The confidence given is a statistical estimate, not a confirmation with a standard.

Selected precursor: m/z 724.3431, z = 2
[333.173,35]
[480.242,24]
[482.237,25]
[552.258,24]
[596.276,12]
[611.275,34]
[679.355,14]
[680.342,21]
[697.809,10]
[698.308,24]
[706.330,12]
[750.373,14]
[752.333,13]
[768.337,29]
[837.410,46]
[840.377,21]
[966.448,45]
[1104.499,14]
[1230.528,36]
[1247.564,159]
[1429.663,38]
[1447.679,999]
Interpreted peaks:
y3: 333.173
y4: 480.242
y7: 750.373
y8: 837.410
y9: 966.448
y10++: 552.258
y12: 1247.564
b5: 482.237
b6: 611.275
b7: 698.308
b9: 840.377
b12: 1230.528
prec: 1447.679
Plausible peptides:
  TVGSHESAAQFDAK [very strong, 99%]
PTMs: none | Formula: C61H94N18O23 | Matched intensity: 90% | Backbone bonds with an ion: 9 of 13 | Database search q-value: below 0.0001 | Source protein: TonB-dependent receptor (CCNA_00573, A0A0H3C423) | Residues: 460-473 | Protein's organism: Caulobacter vibrioides | Observed mass: 1446.672 Da

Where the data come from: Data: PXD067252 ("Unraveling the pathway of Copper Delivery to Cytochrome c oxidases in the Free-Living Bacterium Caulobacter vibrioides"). Organism(s): Caulobacter vibrioides NA1000. Experimental condition: strain: NA1000; material: whole cells. Protein digestion was performed with trypsin. The instrument used was timsTOF Pro.